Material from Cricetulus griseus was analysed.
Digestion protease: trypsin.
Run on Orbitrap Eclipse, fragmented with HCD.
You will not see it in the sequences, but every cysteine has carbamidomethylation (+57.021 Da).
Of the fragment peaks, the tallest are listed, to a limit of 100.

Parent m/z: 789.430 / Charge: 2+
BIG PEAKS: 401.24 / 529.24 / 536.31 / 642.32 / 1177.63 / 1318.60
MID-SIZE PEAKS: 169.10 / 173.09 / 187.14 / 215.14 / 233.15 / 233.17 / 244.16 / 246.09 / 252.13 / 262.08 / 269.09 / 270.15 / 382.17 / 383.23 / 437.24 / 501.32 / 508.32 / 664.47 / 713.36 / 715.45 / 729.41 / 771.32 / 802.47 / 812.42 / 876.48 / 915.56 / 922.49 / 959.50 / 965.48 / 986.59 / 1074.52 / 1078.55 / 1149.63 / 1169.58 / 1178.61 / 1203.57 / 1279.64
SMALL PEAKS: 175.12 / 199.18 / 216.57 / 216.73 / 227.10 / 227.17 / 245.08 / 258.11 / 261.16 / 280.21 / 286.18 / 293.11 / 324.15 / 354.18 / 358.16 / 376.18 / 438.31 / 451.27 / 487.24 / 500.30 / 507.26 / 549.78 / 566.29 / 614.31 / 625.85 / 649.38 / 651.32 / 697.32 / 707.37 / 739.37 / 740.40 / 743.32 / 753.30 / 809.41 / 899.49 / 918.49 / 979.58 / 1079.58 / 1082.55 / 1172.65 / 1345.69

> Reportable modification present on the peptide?
No modification to report.

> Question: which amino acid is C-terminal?
L/I, leucine or isoleucine.

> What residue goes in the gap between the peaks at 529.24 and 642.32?
The gap amounts to 113.08; the matching residue is leucine or isoleucine (L/I) at residue mass 113.08.

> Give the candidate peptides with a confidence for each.
DYLHLPPEIVPATL (prob. 0.99)

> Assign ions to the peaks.
mz,ion
215.14,y2-H2O
233.15,y2
252.13,int. PAT-H2O
270.15,int. PAT
286.18,y3-H2O
324.15,int. PPE
383.23,y4-H2O
401.24,y4
437.24,int. LPPE
500.30,y5
529.24,b4
536.31,int. PPEIV
642.32,b5
739.37,b6
965.48,b8
1078.55,b9
1149.63,a10
1177.63,b10
1345.69,b12

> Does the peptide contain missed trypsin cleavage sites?
It has none.

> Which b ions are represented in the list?
b4, b5, b6, b8, b9, b10 and b12.